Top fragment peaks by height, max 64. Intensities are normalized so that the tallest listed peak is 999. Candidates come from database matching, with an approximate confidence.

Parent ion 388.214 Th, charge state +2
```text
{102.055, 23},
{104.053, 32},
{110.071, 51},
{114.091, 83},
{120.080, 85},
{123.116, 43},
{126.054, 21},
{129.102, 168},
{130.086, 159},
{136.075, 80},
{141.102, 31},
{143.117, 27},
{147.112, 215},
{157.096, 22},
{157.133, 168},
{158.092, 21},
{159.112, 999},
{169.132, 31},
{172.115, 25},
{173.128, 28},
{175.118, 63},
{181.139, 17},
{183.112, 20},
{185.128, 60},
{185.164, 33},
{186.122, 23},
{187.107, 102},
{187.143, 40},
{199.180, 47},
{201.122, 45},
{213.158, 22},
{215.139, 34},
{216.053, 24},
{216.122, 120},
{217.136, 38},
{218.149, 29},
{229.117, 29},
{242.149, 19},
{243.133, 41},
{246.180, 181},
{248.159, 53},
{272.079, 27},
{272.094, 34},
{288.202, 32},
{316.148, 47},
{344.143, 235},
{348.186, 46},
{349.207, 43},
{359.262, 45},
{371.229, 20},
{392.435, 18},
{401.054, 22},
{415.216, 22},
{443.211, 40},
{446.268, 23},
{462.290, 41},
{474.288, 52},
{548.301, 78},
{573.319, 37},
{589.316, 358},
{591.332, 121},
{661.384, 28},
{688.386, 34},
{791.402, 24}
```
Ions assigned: y1 +K at 147.112 | y2 +V at 246.180 | y3 +I at 359.262 | y4 +D at 474.288 | y5 +D at 589.316 | y6 +V at 688.386 | b2 +SV at 187.107 | y1-H2O at 129.102 | y1-NH3 at 130.086 | a2 at 159.112 | int. IV-CO at 185.164 | int. DI-CO at 201.122 | int. IV at 213.158 | int. DI at 229.117 | int. DDI at 344.143 | int. VDDI at 443.211
Top candidate: SVDDIVK
Assignment confidence: 98%
Could also be: -
Formula: C33H58N8O13
Calculated monoisotopic mass: 774.4123 Da
Share of listed intensity explained: 57%
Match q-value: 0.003
Source protein: Uncharacterized protein LOC116296163 isoform X1 (LOC116296163, A0A6P8I4Z4)
Observed mass: 774.413 Da

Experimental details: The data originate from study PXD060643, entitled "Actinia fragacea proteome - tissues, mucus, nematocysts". The sample is from Actinia fragacea. Protein cleavage by trypsin. Which instrument? Q Exactive HF.